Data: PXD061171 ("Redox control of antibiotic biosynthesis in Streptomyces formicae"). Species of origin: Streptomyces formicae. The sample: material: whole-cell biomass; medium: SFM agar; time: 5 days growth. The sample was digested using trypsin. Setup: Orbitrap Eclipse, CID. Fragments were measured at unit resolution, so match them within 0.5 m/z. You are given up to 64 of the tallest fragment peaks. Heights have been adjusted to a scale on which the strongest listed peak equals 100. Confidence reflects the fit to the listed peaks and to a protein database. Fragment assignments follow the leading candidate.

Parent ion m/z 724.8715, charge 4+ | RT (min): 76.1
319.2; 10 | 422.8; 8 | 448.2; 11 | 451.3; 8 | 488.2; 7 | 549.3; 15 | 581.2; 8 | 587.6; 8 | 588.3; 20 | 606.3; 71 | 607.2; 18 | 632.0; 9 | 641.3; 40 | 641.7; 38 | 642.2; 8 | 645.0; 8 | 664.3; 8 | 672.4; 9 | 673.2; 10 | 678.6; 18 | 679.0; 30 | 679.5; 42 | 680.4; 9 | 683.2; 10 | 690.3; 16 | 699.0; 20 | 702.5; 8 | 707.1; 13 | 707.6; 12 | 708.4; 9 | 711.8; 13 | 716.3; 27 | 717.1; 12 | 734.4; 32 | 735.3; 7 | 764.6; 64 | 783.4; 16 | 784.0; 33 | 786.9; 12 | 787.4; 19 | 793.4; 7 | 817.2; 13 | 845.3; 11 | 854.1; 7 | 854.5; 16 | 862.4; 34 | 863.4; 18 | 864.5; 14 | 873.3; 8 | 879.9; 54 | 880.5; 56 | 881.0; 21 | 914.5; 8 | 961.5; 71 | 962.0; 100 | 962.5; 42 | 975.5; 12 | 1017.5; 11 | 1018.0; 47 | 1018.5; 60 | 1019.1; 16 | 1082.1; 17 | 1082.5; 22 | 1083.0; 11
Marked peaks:
- y3, 319.2
- y4, 448.2
- y5, 549.3
- y6, 606.3
- y7, 734.4
- y8, 862.4
- y9, 975.5
- y9^2, 488.2
- b2, 581.2
- b12^2, 787.4
- b13^2, 880.5
- b14^2, 962.0
- b15^2, 1018.5
- b16^2, 1082.5
- y6-H2O, 588.3
- y7-H2O, 716.3
- y8-NH3, 845.3
- y6 isotope, 607.2
- y7-H2O isotope, 717.1
- y7 isotope, 735.3
- y8 isotope, 863.4
Suggested sequence: (tmtpro)-YLVNAGQLQHGSWYLQQGTEGSR
Est. probability: 99%
Other candidates: none
PTMs: a TMTpro tag on the N-terminus
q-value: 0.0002
Protein's organism: Streptomyces formicae
Observed mass: 2895.457 Da
Residues whose order the peaks leave open: Y1-L2, V3-S12, G21-R23